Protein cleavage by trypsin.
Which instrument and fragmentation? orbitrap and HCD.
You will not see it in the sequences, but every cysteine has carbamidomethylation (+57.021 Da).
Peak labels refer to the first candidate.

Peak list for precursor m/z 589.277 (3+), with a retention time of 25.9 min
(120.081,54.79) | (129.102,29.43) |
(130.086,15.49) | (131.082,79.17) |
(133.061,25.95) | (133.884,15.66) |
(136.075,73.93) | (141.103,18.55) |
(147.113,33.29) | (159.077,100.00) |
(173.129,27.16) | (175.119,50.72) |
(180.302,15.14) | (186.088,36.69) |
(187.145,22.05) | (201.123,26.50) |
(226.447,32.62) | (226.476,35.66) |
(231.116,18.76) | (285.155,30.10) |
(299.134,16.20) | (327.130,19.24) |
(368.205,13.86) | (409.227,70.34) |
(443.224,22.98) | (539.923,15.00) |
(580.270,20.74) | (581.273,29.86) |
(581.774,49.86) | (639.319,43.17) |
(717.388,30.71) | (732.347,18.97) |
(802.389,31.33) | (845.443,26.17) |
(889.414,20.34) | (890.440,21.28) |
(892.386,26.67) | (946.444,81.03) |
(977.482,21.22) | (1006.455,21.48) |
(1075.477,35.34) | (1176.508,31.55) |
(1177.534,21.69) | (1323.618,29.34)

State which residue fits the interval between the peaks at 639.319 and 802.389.
Gap of 163.070 observed, consistent with residue mass 163.063 for tyrosine (Y).

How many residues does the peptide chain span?
16 amino acid residues.

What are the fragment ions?
175.119 -> y1 +R; 409.227 -> y3 +PH; 639.319 -> y5 +TE; 802.389 -> y6 +Y; 889.414 -> y7 +S; 946.444 -> y8 +G; 1075.477 -> y9 +E; 1176.508 -> y10 +T; 1323.618 -> y11 +F; 159.077 -> b2 +SA; 443.224 -> b5 +ANV; 327.130 -> b4-17; 131.082 -> a2; 186.088 -> internal AN; 285.155 -> internal ANV; 120.081 -> imm F; 136.075 -> imm Y

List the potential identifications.
SAANVFTEGSYTEPHR (secure)